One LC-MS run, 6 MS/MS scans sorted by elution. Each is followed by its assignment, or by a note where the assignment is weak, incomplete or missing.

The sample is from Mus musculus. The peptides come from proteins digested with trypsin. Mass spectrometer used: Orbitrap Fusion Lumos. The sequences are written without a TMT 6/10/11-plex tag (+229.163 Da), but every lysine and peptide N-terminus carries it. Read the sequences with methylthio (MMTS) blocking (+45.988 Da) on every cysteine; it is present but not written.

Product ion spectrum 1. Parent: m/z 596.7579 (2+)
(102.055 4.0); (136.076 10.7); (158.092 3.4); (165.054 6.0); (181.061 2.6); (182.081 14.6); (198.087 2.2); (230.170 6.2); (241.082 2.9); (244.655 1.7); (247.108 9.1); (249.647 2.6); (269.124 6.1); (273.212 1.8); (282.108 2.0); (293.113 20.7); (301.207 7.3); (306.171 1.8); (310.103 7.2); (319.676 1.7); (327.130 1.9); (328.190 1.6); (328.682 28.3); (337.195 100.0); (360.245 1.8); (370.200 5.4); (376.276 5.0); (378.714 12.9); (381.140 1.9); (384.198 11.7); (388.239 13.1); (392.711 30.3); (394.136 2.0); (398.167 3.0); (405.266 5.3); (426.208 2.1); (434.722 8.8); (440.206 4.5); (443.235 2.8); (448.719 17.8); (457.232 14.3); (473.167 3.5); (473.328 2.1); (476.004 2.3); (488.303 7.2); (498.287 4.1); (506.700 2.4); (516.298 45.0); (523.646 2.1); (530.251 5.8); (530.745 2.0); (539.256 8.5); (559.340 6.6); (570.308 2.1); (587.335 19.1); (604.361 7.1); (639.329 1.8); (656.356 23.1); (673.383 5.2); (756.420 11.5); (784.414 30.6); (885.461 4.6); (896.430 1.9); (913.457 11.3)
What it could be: {"ASQAS[Phospho]QEY": "high"}
Modifications: phosphorylation on S5
Precursor mass error: +0.0 ppm
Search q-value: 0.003
From protein: Histone H2AX (H2ax, P27661)
Identified fragments: 102.055: imm. E; 136.076: imm. Y; 182.081: y1+; 230.170: intact tag; 273.212: a1+; 293.113: y2-H2O+; 301.207: b1+; 360.245: a2+; 388.239: b2+; 488.303: a3+; 498.287: b3-H2O+; 516.298: b3+; 559.340: a4+; 570.308: b4-NH3+; 587.335: b4+; 656.356: b5-H3PO4+; 784.414: b6-H3PO4+; 913.457: b7-H3PO4+

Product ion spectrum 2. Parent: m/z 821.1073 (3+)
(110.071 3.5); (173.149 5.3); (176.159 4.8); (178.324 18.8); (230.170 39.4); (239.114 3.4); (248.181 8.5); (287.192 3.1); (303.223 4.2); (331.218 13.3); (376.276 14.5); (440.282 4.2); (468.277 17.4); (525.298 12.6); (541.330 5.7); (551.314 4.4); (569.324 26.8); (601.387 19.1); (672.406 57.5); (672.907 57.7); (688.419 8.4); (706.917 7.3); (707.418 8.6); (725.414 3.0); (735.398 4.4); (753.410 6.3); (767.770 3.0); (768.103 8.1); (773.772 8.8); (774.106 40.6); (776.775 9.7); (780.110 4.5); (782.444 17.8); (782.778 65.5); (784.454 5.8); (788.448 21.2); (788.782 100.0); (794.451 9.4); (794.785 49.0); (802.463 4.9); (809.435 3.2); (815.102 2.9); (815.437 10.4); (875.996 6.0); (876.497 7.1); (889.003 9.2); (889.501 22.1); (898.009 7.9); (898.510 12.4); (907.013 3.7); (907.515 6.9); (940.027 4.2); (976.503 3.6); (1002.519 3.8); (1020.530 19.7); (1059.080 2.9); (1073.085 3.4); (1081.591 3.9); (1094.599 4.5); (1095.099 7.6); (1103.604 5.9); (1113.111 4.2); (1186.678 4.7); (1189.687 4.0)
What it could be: {"THTPSPTS[Phospho]PKSNSPQK": "high"}
Modifications: phosphorylation on S8
Precursor mass error: +0.7 ppm
From protein: Adenylyl cyclase-associated protein 2 (Cap2, Q9CYT6)
Identified fragments: 110.071: imm. H; 230.170: intact tag; 303.223: a1+; 331.218: b1+; 376.276: y1+; 440.282: a2+; 468.277: b2+; 541.330: a3+; 551.314: b3-H2O+; 569.324: b3+; 601.387: y3+; 672.406: y8++; 672.907: y8++ M+1; 688.419: y4+; 706.917: y9-H3PO4++; 707.418: y9-H3PO4++ M+1; 725.414: a5+; 735.398: b5-H2O+; 753.410: b5+; 784.454: y5-H2O+; 788.448: precursor-H3PO4+++; 802.463: y5+; 815.102: precursor-H2O+++; 815.437: precursor-NH3+++; 889.501: y6+; 898.009: y13-H3PO4++; 898.510: y13-H3PO4++ M+1; 1020.530: b8-H3PO4+

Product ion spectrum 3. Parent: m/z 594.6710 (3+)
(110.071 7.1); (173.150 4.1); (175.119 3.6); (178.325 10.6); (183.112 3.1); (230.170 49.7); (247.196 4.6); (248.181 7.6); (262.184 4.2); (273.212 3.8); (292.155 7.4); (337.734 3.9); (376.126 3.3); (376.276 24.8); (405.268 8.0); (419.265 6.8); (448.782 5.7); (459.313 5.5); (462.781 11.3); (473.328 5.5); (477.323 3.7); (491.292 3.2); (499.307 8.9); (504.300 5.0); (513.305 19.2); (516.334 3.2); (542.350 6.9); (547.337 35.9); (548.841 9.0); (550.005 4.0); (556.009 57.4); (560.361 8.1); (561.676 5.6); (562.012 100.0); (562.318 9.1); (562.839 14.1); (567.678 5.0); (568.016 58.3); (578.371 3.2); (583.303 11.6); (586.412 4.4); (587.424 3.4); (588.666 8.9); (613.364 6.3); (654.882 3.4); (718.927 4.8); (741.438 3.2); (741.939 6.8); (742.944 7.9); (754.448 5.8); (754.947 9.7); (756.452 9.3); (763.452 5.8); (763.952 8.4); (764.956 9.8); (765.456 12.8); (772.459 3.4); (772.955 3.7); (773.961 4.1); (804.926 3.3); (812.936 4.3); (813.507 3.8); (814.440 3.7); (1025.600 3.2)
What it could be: {"KSYSTVTT[Phospho]K": "low", "KSYSTVT[Phospho]TK": "very low"}
From protein: Titin (Ttn, A2ASS6)
Identified fragments for the first candidate: 230.170: intact tag; 337.734: b2++; 376.276: y1+; 419.265: b3++; 459.313: y2-H3PO4+; 462.781: b4++; 504.300: b5-H2O++; 513.305: b5++; 560.361: y3-H3PO4+; 562.012: precursor-H3PO4+++; 562.839: b6++; 587.424: b1+; 588.666: precursor-H2O+++; 613.364: b7++; 654.882: b8-H3PO4++; 1025.600: b5+

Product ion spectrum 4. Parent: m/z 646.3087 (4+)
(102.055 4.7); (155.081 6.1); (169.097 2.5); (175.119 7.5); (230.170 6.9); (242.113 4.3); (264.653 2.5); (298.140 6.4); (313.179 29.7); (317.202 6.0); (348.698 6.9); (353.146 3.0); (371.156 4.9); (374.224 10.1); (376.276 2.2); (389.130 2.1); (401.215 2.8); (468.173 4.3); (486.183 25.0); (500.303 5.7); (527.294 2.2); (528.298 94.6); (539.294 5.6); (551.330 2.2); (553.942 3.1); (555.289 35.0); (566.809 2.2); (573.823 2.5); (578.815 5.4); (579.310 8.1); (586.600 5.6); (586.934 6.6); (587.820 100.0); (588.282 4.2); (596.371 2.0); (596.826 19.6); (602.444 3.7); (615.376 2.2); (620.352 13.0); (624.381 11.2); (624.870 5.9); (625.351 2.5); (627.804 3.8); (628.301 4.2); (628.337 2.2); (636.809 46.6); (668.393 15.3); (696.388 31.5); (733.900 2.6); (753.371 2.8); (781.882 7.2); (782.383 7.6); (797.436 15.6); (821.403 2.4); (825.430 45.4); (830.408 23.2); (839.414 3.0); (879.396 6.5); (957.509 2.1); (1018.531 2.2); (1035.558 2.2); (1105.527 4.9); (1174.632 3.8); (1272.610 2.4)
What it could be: {"SGPGPAEPGSEDPPLSRS[Phospho]PGPER": "fairly high", "SGPGPAEPGSEDPPLS[Phospho]RSPGPER": "very low"}
Modifications: phosphorylation on S18
Precursor mass error: +1.7 ppm
From protein: Egl nine homolog 1 (Egln1, Q91YE3)
Identified fragments for the first candidate: 102.055: imm. E; 155.081: internal GP; 169.097: internal PA; 175.119: y1+; 230.170: intact tag; 242.113: internal PGS; 298.140: internal PAE; 317.202: b1+; 371.156: internal EPGS; 374.224: b2+; 389.130: internal GSED; 401.215: y3+; 486.183: internal PGSED; 500.303: a4+; 528.298: b4+; 539.294: y10-H3PO4++; 551.330: internal PPLSR; 555.289: y5+; 586.600: y16+++; 586.934: y16+++ M+1; 587.820: y11-H3PO4++; 588.282: y10++; 625.351: b5+; 627.804: y11-H2O++; 628.301: y11-NH3++; 636.809: y11++; 668.393: a6+; 696.388: b6+; 753.371: y14-H3PO4++; 781.882: y15-H3PO4++; 782.383: y15-H3PO4++ M+1; 797.436: a7+; 825.430: b7+; 830.408: y16-H3PO4++; 879.396: y16++; 1174.632: y11-H3PO4+; 1272.610: y11+

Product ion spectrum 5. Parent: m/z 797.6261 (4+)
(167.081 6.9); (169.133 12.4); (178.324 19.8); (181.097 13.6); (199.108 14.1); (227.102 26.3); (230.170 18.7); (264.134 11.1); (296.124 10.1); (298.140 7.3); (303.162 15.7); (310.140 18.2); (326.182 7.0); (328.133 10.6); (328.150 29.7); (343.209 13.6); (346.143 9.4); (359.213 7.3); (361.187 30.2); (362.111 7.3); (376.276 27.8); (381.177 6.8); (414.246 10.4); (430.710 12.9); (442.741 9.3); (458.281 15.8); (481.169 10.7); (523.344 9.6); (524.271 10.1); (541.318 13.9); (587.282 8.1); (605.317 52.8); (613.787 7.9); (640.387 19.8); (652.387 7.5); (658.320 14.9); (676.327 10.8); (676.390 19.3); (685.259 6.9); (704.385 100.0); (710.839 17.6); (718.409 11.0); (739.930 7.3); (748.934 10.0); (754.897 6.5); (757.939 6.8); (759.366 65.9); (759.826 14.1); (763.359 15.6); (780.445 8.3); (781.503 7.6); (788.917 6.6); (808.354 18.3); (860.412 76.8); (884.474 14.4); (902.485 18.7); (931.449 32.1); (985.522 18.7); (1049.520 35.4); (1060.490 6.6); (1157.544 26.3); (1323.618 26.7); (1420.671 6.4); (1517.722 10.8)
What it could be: {"EVM[Oxidation]VPTM[Oxidation]PETPVPPPS[Phospho]PEAPSCLAPAR": "high"}
Modifications: oxidation on M3, oxidation on M7 and phosphorylation on S16
Precursor mass error: +1.2 ppm
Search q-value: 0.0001
From protein: Chloride channel protein 1 (Clcn1, Q64347)
Identified fragments: 181.097: internal PT-H2O; 199.108: internal PT; 227.102: internal PE; 230.170: intact tag; 298.140: internal PEA; 310.140: internal PET-H2O; 326.182: y3-NH3+; 328.133: internal PTM[Oxidation]-H2O; 328.150: internal PET; 343.209: y3+; 346.143: internal PTM[Oxidation]; 359.213: b1+; 362.111: internal PPS[Phospho]; 414.246: y4+; 430.710: y8++; 458.281: b2+; 524.271: internal PETPV; 541.318: b3-CH4SO+; 605.317: b3+; 613.787: y12-H3PO4++; 640.387: b4-CH4SO+; 676.327: y6+; 676.390: a4+; 685.259: internal PPPS[Phospho]PE; 704.385: b4+; 710.839: y14-H3PO4++; 759.366: y15-H3PO4++; 759.826: y14++; 763.359: y7+; 808.354: y15++; 860.412: y8+; 884.474: b6-H2O+; 902.485: b6+; 931.449: y9+; 985.522: b7-CH4SO+; 1049.520: b7+; 1060.490: y10+; 1157.544: y11+; 1323.618: y13-H3PO4+; 1420.671: y14-H3PO4+; 1517.722: y15-H3PO4+

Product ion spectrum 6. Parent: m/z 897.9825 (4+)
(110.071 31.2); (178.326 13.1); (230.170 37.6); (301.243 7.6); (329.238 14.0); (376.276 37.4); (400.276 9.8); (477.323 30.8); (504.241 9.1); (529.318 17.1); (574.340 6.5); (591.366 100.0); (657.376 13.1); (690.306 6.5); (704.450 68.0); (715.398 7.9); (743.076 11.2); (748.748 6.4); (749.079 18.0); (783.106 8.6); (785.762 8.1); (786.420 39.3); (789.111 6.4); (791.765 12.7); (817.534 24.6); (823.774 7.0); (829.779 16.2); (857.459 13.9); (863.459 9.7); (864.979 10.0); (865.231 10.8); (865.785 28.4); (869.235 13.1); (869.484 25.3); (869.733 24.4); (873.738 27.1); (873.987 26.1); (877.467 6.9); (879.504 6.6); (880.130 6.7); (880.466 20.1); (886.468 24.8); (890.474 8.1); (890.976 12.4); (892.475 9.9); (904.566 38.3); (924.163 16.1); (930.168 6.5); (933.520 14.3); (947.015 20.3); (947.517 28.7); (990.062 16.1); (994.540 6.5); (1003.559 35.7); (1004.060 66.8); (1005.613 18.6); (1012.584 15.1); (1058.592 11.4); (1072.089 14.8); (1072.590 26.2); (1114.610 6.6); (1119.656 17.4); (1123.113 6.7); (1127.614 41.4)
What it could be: {"VAEQELLDAS[Phospho]ERVQLLHTQNTSLINTK": "high"}
Modifications: phosphorylation on S10
Precursor mass error: +1.2 ppm
From protein: Myosin-4 (Myh4, Q5SX39)
Identified fragments: 110.071: imm. H; 230.170: intact tag; 301.243: a1+; 329.238: b1+; 376.276: y1+; 400.276: b2+; 477.323: y2+; 529.318: b3+; 574.340: y3-NH3+; 591.366: y3+; 657.376: b4+; 704.450: y4+; 786.420: b5+; 817.534: y5+; 890.474: b14-H3PO4++; 890.976: b14-H3PO4++ M+1; 904.566: y6+; 947.015: b15-H3PO4++; 947.517: b15-H3PO4++ M+1; 1003.559: b16-H3PO4++; 1004.060: b16-H3PO4++ M+1; 1005.613: y7+; 1012.584: b7+; 1072.089: b17-H3PO4++; 1072.590: b17-H3PO4++ M+1; 1119.656: y8+; 1127.614: b8+